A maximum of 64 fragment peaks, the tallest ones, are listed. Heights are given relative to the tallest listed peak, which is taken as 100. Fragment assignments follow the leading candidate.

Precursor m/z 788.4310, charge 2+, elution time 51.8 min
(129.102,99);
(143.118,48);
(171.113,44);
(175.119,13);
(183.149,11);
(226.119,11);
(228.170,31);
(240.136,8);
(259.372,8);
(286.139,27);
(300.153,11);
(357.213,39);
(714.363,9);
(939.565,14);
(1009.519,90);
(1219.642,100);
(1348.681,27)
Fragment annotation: 175.12 y1+; 226.12 internal-PQ; 228.17 b2+; 357.21 b3+; 1009.52 y8+; 1219.64 y10+; 1348.68 y11+
Interpretation: VKEPIPQEYGFLR - 90%
Mods: none | Molecular formula: C74H114N18O20 | Error: +1.1 ppm | Cleavages seen: 4 of 12 | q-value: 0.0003 | Neutral mass: 1574.847 Da | Residues whose order the peaks leave open: V1-K2, P4-I5, P6-L12

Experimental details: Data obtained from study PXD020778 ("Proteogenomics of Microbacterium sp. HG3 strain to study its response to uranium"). The sample analysed here came from Microbacterium sp. Recorded for this sample: strain: HG3. Protein cleavage by trypsin. Spectrometer: Q Exactive HF.